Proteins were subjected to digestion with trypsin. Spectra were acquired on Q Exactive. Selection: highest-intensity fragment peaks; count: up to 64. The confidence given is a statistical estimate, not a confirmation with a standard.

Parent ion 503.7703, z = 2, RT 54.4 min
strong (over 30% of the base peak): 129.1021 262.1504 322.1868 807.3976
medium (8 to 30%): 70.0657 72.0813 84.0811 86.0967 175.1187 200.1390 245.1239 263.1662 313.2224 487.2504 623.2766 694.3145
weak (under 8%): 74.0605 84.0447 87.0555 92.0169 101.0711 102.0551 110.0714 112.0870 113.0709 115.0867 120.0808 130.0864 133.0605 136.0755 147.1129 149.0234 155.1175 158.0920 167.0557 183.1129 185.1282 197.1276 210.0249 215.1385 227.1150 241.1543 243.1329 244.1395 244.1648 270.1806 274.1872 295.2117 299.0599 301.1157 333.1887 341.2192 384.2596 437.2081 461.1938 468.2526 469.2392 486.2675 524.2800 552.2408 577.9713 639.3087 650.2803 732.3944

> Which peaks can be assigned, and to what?
84.0811  imm K-NH3
86.0967  imm L/I
112.0870  imm R-NH3
120.0808  imm F
158.0920  y1-NH3
175.1187  y1
183.1129  b2-NH3
200.1390  b2
295.2117  b3-H2O
313.2224  b3
322.1868  y2
384.2596  b4
468.2526  y8^2
552.2408  y4
623.2766  y5
694.3145  y6
807.3976  y7

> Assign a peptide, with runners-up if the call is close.
1. AKLAADDFR, probability 99%

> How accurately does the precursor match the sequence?
+1.7 ppm, based on a calculated m/z of 503.7694.

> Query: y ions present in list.
y1, y2, y4, y5, y6, y7 and y8.

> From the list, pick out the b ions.
b2, b3 and b4.

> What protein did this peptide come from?
Keratin, type I cuticular Ha1 (KRT31, Q15323, Homo sapiens), residues 134 to 142; the same sequence is also encoded elsewhere (other genes: 11).